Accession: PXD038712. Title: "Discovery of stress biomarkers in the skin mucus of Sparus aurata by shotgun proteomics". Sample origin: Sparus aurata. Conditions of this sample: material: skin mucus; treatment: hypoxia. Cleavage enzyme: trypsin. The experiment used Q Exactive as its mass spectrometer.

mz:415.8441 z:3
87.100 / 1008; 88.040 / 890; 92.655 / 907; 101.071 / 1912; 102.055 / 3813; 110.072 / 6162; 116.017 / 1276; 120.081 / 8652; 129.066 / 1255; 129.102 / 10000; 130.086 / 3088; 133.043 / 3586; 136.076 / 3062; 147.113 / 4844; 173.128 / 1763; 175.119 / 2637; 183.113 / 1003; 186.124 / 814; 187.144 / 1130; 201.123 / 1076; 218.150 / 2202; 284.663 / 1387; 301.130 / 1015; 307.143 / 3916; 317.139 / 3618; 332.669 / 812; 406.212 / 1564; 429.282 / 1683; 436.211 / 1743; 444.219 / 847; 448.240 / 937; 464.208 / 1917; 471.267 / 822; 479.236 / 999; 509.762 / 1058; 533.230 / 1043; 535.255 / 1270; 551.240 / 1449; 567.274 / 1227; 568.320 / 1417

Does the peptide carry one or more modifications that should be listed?
Yes - carbamidomethylation on C2, carbamidomethylation on C5 and carbamidomethylation on C8.

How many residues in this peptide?
9 residues long.

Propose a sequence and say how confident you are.
RC(cam)FSC(cam)EVC(cam)K, very high, 99%

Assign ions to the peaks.
y1-18 129.102
imm(F) 120.081
y1 147.113
y2 307.143
imm(E) 102.055
b2 317.139
imm(C(cam)) 133.043
y1-17 130.086
b3 464.208
a3 436.211
y3 406.212
b4 551.240
y4 535.255
b4-18 533.230

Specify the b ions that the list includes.
b2, b3 and b4.

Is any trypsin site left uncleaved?
1: after R1.

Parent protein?
LIM and SH3 domain protein 1 (LASP1, A0A671W8L0), residues 28 to 36.